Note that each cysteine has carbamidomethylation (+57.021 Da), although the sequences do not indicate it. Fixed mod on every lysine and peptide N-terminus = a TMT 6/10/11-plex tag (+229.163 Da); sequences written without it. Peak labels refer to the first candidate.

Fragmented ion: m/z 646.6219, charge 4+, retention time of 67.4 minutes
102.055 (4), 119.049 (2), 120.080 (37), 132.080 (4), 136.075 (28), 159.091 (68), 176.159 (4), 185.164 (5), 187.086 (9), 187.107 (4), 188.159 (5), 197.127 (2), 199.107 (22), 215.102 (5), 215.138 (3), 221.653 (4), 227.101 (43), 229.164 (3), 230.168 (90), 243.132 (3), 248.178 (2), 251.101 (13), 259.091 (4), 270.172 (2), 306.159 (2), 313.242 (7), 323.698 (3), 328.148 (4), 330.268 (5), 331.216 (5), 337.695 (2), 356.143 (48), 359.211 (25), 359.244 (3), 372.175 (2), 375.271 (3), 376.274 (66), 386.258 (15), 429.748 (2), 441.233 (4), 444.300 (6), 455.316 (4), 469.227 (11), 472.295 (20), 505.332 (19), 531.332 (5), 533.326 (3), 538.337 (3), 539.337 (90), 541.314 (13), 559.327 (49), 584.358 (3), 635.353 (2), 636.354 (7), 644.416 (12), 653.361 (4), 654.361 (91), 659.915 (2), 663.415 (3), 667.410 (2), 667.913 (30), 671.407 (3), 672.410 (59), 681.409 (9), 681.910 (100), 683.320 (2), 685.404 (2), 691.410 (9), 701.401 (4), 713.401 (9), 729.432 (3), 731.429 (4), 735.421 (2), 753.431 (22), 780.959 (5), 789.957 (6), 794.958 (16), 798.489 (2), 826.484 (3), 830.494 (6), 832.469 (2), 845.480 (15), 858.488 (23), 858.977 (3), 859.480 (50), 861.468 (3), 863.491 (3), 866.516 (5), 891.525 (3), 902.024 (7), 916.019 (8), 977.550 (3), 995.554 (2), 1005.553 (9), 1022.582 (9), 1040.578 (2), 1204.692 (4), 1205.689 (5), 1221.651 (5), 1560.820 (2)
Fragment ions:
m/z 376.274: y1 +K
m/z 539.337: y2 +Y
m/z 270.172: y2++
m/z 654.361: y3 +D
m/z 753.431: y4 +V
m/z 866.516: y5 +L
m/z 995.554: y6 +E
m/z 1221.651: y8 +PE
m/z 789.957: y9++ +K
m/z 863.491: y10++ +F
m/z 359.211: b1 +E
m/z 472.295: b2 +I
m/z 559.327: b3 +S
m/z 672.410: b4 +L
m/z 858.488: b5 +W
m/z 1005.553: b6 +F
m/z 681.910: b7++ +K
m/z 794.958: b9++ +PE
m/z 859.480: b10++ +E
m/z 916.019: b11++ +L
m/z 359.244: y1-NH3
m/z 636.354: y3-H2O
m/z 735.421: y4-H2O
m/z 977.550: y6-H2O
m/z 780.959: y9-H2O++
m/z 541.314: b3-H2O
m/z 331.216: a1
m/z 444.300: a2
m/z 531.332: a3
m/z 644.416: a4
m/z 830.494: a5
m/z 187.107: internal VD-CO
m/z 199.107: internal PE-CO
m/z 215.102: internal VD
m/z 215.138: internal EL-CO
m/z 227.101: internal PE
m/z 243.132: internal EL
m/z 259.091: internal EE
m/z 356.143: internal PEE
m/z 372.175: internal EEL
m/z 455.316: internal KP
m/z 469.227: internal PEEL
m/z 505.332: internal FK
m/z 584.358: internal KPE
m/z 683.320: internal PEELVD
m/z 691.410: internal WFK
m/z 713.401: internal KPEE
m/z 731.429: internal FKPE
m/z 102.055: immonium E
m/z 120.080: immonium F
m/z 136.075: immonium Y
m/z 159.091: immonium W
m/z 230.168: cleaved tag
Interpretation: EISLWFKPEELVDYK [99%]
PTMs: only the fixed ones
Molecular formula: C115[13C]12H194N21[15N]3O32
Monoisotopic mass: 2582.4605 Da
Error: -0.8 ppm
Matched intensity: 83%
Cleavages seen: 13 of 14
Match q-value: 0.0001
Organism: Homo sapiens

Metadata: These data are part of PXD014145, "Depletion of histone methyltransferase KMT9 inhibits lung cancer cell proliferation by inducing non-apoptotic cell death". In terms of species, the sample is from Homo sapiens. The sample: strain: A549; material: cells; time: 3 days after transfection; medium: DMEM with 10% fetal calf serum; mixed conditions: siControl and siKMT9alpha knock-down, 4 replicates each. The digestion used trypsin. Mass spectrometer Q Exactive, fragmentation HCD.